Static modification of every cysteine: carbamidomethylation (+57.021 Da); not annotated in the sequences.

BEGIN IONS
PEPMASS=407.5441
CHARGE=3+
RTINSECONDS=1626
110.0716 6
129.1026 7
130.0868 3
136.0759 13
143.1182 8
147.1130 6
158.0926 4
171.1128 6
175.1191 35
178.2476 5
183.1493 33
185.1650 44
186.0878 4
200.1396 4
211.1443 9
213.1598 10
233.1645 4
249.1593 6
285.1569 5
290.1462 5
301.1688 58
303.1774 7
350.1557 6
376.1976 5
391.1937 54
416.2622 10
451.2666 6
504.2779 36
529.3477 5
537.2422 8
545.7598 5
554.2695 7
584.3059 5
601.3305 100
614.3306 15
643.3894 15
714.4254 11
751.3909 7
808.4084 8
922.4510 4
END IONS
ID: LGGANGHYYLR
Posterior probability: 99%
Chemical formula: C55H81N17O15
Precursor error: +0.5 ppm
Explained intensity: 23%
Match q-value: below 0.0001
Neutral mass: 1219.610 Da
Peaks accounted for: 110.0716 is immonium H; 136.0759 is immonium Y; 143.1182 is a(2); 158.0926 is y(1)-17; 171.1128 is b(2); 175.1191 is y(1); 186.0878 is int GGA; 200.1396 is a(3); 376.1976 is y(5)(2+); 451.2666 is y(3); 545.7598 is y(10)-17(2+); 554.2695 is y(10)(2+); 614.3306 is y(4); 751.3909 is y(5); 808.4084 is y(6); 922.4510 is y(7)

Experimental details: The sample comes from Moorella thermoacetica ATCC 39073. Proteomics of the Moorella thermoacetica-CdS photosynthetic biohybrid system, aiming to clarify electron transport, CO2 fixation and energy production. Sample details: strain: ATCC 39073. The digestion used trypsin. The instrument in this experiment was Orbitrap Fusion Lumos; ions were fragmented by HCD.